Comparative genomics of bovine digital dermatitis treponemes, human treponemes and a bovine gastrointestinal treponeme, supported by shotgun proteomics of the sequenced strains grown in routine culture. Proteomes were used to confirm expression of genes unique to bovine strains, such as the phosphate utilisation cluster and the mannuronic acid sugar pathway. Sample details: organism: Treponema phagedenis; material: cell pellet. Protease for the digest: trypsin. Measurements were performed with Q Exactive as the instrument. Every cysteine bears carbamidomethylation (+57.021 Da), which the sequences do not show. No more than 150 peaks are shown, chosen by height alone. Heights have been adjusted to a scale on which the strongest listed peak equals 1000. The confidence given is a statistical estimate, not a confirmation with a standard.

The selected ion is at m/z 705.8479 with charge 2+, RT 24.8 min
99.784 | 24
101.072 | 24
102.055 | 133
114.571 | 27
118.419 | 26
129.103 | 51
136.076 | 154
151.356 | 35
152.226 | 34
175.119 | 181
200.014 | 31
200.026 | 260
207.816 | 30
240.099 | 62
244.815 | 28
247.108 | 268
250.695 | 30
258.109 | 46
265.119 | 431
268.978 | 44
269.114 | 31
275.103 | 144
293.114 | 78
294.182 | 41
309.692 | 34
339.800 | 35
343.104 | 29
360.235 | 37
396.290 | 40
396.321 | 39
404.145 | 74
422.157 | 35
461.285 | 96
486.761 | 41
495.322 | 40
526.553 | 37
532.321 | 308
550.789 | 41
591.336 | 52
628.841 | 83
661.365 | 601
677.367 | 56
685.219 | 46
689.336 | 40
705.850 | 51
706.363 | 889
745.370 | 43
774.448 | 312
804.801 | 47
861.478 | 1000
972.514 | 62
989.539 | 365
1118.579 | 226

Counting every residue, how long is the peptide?
The peptide has 12 residues.

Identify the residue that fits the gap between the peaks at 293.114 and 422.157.
Taking the difference yields 129.043, in agreement with glutamate (E), residue mass 129.043.

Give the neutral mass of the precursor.
M = (m/z − 1.00728) × 2 = 1409.681 Da.

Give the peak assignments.
175.119 is y1, 360.235 is y3, 461.285 is y4, 532.321 is y5, 661.365 is y6, 774.448 is y7, 861.478 is y8, 989.539 is y9, 1118.579 is y10, 293.114 is b2, 422.157 is b3, 972.514 is y9-NH3, 486.761 is y9-NH3^2+, 550.789 is y10-H2O^2+, 275.103 is b2-H2O, 404.145 is b3-H2O, 102.055 is a1, 265.119 is a2, 705.850 is p^2+, 240.099 is int(EQ-H2O), 258.109 is int(EQ), 101.072 is imm. Q, 136.076 is imm. Y

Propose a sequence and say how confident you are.
- EYEQSLEATGKR: 99%

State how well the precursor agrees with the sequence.
That is an error of +1.8 ppm, since the calculated m/z is 705.8466.

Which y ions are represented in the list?
y1, y3, y4, y5, y6, y7, y8, y9 and y10.

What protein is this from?
Universal stress family protein (FUT82_10575, A0A0B7GYU9, Treponema phagedenis), residues 64 to 75.

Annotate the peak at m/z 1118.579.
mz=1118.579; ion=y10; description=the last 10 residues (EQSLEATGKR), charge 1+